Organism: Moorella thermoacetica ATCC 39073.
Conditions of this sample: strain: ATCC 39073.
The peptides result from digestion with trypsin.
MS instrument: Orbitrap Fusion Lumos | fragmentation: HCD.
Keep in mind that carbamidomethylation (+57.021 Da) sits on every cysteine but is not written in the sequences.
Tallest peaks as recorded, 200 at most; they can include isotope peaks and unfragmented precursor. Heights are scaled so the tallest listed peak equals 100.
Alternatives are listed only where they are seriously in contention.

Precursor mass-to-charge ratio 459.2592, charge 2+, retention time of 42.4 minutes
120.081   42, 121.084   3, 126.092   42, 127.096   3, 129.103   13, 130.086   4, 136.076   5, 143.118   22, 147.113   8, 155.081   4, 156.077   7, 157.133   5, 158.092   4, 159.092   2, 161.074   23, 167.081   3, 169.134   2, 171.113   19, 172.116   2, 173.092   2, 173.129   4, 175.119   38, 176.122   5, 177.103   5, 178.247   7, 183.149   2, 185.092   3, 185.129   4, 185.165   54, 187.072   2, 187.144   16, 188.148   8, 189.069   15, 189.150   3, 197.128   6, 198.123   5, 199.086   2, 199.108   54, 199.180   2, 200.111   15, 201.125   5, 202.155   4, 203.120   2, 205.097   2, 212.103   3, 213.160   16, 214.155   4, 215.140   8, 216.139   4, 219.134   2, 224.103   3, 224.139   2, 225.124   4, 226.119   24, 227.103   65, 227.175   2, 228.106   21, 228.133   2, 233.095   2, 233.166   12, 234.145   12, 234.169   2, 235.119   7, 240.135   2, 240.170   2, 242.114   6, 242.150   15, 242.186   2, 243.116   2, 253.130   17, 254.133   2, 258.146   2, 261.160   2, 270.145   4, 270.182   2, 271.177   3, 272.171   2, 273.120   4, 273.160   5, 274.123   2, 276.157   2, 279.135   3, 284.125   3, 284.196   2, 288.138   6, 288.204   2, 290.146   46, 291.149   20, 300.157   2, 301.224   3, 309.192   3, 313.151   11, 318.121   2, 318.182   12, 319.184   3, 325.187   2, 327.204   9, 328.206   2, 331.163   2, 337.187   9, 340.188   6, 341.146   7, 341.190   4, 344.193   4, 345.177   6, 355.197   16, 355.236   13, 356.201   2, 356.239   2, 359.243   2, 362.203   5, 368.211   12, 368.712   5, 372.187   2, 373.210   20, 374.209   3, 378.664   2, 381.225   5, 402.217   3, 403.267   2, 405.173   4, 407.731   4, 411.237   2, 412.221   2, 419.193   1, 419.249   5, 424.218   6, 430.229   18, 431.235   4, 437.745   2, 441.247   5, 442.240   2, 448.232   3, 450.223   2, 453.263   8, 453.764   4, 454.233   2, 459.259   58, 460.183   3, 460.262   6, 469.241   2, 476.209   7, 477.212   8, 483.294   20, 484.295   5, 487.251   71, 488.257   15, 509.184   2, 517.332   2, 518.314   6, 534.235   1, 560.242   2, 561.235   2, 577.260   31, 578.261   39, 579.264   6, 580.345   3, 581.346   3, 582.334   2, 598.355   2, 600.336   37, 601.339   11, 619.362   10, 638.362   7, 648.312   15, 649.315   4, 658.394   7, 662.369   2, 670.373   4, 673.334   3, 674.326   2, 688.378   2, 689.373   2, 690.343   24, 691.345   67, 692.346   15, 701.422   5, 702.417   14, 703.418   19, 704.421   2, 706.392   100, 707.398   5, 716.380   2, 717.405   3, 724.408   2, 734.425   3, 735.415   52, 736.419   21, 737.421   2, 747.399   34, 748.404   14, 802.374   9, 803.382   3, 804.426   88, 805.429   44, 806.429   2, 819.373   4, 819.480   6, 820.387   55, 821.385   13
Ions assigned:
m/z 147.113: y1
m/z 276.157: y2
m/z 373.210: y3
m/z 430.229: y4
m/z 487.251: y5
m/z 600.336: y6
m/z 747.399: y7
m/z 804.426: y8
m/z 171.113: b2
m/z 318.182: b3
m/z 129.103: y1-18
m/z 130.086: y1-17
m/z 258.146: y2-18
m/z 355.197: y3-18
m/z 412.221: y4-18
m/z 469.241: y5-18
m/z 143.118: a2
m/z 459.259: precursor^2
m/z 212.103: internal GGP
m/z 228.133: internal IGG
m/z 284.125: internal GPE
m/z 325.187: internal IGGP
m/z 341.146: internal GGPE
m/z 120.081: immonium F
m/z 121.084: immonium F isotope
m/z 172.116: b2 isotope
m/z 319.184: b3 isotope
m/z 356.201: y3-18 isotope
m/z 374.209: y3 isotope
m/z 431.235: y4 isotope
m/z 488.257: y5 isotope
m/z 601.339: y6 isotope
m/z 748.404: y7 isotope
m/z 805.429: y8 isotope
m/z 806.429: y8 2nd isotope
Suggested sequence: IGFIGGPEK
Confidence in the match: confident
Other possibilities: nothing close
PTMs: none; Calculated monoisotopic mass: 916.5018 Da; Bond coverage: 8 of 8; Neutral mass: 916.504 Da; Residues whose order the peaks leave open: none